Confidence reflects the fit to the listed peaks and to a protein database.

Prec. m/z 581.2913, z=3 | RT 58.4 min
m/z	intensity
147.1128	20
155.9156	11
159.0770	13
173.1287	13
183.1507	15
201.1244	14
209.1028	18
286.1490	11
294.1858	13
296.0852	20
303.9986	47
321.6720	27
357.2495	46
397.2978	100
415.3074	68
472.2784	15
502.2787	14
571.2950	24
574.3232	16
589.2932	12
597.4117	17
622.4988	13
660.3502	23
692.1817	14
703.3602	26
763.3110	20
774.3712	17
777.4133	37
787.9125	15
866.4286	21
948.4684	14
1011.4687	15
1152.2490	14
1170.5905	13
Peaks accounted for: 147.1128 -> y1 +K, 357.2495 -> y3 +PL, 472.2784 -> y4 +D, 777.4133 -> y7 +SAF, 1011.4687 -> y9 +SM[Oxidation], 209.1028 -> b2 +HA, 502.2787 -> b5 +PPV, 660.3502 -> b7 +SA, 571.2950 -> b6-H2O, 286.1490 -> b6-H2O 2+, 321.6720 -> b7-H2O 2+
Putative peptide: HAPPVSAASM[Oxidation]SAFDPLK, probability 0.99
Mods: oxidation on M10
Calculated monoisotopic mass: 1740.8505 Da
Backbone bonds with an ion: 8 of 16
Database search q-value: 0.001
Measured neutral mass: 1740.852 Da

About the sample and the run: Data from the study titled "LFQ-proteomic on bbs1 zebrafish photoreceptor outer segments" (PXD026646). Species sampled: Danio rerio. The sample: material: photoreceptor outer segments (retina); genotype: wild type sibling; time: adult, 5 months; extract: sucrose gradient enriched outer segments. Protein digestion was performed with trypsin. Which instrument and fragmentation? Q Exactive HF and HCD.